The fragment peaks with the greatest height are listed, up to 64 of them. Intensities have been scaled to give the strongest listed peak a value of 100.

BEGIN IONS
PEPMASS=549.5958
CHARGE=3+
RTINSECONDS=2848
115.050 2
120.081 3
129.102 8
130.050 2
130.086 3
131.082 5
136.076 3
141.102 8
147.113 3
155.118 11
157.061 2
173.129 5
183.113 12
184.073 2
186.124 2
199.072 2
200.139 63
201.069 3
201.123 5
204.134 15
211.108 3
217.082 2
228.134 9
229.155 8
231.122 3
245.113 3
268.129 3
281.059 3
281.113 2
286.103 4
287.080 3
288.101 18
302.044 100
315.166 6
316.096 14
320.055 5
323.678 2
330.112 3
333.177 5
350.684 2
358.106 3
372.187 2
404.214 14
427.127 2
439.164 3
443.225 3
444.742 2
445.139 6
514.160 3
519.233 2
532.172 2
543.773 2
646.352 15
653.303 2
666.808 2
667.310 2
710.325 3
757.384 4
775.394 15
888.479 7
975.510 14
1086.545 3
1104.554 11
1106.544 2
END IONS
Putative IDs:
- NISC(nem)ESLEK(gg)AEGK - very high
PTMs: N-ethylmaleimide on C4 and a diglycine remnant of ubiquitin on K9
Precursor error: +2.3 ppm
Explained intensity: 61%
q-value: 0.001
Protein: Protein LSM14 homolog car-1 (car-1, Q9XW17)
Measured neutral mass: 1645.766 Da
Residues whose order the peaks leave open: N1-I2
Peak identities:
| m/z | ion |
|---|---|
| 129.102 | y1-H2O |
| 130.086 | y1-NH3 |
| 147.113 | y1 |
| 173.129 | int. IS-CO |
| 183.113 | int. IS-H2O |
| 186.124 | y2-H2O |
| 199.072 | int. ES-H2O |
| 200.139 | a2 |
| 201.123 | int. IS |
| 204.134 | y2 |
| 211.108 | b2-NH3 |
| 217.082 | int. ES |
| 228.134 | b2 |
| 288.101 | int. SC(nem)-CO |
| 315.166 | b3 |
| 316.096 | int. SC(nem) |
| 323.678 | y5^2+ |
| 330.112 | int. C(nem)E-CO |
| 333.177 | y3 |
| 358.106 | int. C(nem)E |
| 372.187 | int. EK(gg) |
| 404.214 | y4 |
| 427.127 | int. SC(nem)E-H2O |
| 443.225 | int. EK(gg)A |
| 444.742 | y7^2+ |
| 445.139 | int. SC(nem)E |
| 532.172 | int. SC(nem)ES |
| 543.773 | y9-H2O^2+ |
| 646.352 | y5 |
| 666.808 | y10^2+ |
| 667.310 | y10^2+ iso1 |
| 710.325 | y11^2+ |
| 757.384 | y6-H2O |
| 775.394 | y6 |
| 888.479 | y7 |
| 975.510 | y8 |
| 1086.545 | y9-H2O |
| 1104.554 | y9 |

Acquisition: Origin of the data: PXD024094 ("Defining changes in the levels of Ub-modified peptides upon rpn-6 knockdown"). The sample derives from Caenorhabditis elegans. Study of how proteasome loss changes ubiquitinated peptides in young adult Caenorhabditis elegans. Day-5 adult worms were fed control vector RNAi or rpn-6 RNAi, and diGly-modified peptides were enriched and quantified label-free. Sample details: material: whole worms; genotype: wild type; time: day 5 of adulthood; extract: diGly (K-ε-GG) peptide enrichment; treatment: rpn-6 RNAi. The proteins underwent trypsin digestion. The instrument in this experiment was Q Exactive HF; ions were fragmented by HCD.